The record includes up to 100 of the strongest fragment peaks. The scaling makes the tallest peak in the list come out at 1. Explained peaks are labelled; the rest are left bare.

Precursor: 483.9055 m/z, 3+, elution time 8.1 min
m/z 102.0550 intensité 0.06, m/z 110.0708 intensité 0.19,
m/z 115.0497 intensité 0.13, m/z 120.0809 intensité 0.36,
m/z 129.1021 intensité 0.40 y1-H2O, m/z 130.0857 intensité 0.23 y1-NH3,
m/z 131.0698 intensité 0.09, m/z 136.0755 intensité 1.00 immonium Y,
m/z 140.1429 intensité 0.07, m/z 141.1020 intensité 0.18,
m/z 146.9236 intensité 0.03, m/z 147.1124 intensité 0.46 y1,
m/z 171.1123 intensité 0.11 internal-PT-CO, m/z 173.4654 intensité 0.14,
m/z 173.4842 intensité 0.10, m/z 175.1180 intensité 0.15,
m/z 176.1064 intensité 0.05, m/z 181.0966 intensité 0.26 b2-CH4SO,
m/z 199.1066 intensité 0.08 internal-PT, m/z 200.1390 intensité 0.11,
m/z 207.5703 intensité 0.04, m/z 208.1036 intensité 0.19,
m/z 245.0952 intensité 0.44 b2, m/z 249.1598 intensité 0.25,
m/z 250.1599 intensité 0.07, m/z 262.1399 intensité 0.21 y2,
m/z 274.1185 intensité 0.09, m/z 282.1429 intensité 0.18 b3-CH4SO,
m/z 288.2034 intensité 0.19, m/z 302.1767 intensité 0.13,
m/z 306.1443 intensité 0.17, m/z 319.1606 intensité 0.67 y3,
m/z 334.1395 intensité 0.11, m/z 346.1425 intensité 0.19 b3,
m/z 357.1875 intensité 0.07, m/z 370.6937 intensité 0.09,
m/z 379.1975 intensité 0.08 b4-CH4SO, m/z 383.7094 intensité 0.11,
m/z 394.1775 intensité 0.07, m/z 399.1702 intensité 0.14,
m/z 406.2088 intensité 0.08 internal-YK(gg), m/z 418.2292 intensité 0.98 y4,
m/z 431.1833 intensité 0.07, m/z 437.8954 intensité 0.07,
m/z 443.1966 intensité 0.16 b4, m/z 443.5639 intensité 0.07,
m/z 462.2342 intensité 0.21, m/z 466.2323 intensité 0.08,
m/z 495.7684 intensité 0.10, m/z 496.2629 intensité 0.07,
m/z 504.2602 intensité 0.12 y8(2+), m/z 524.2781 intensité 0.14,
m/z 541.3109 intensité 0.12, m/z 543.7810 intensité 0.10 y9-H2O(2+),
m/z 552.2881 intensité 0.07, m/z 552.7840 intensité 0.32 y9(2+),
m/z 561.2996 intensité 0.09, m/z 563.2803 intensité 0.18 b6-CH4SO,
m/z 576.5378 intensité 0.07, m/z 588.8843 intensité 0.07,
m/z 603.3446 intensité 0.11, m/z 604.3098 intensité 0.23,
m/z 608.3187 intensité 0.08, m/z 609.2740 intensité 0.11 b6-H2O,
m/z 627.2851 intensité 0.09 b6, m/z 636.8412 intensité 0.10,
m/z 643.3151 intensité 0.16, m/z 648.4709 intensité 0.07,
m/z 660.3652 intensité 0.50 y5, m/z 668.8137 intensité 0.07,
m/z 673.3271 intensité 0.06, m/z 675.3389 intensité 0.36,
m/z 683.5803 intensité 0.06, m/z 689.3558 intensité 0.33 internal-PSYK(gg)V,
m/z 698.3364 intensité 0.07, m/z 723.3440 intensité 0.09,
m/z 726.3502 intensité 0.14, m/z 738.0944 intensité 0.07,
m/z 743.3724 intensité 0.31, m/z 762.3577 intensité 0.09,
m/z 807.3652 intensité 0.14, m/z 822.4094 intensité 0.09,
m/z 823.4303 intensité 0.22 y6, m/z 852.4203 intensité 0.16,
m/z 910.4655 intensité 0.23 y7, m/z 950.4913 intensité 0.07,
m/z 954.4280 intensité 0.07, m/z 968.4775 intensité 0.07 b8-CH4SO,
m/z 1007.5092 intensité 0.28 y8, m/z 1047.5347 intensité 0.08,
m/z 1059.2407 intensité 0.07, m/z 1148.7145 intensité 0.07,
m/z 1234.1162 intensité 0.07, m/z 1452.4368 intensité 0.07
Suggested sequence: M(ox)PTPPSYK(gg)VGDK (confidence 99%)
PTMs: oxidation on M1 and a diglycine remnant of ubiquitin on K8
Calculated mass: 1448.6970 Da
Precursor mass error: -1.6 ppm
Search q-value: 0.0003
Protein: Transketolase (Tkt, P40142)
Location: 303-314
Taxon: Mus musculus
Neutral mass: 1448.695 Da
Order not fixed by the main ion series: M1-P2

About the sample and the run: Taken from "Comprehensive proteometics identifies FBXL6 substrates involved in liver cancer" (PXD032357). Derived from Mus musculus. The sample: material: liver tissue; health: hepatocellular carcinoma. Protease used: trypsin. For these measurements the instrument was Orbitrap Fusion and fragmentation was done by HCD.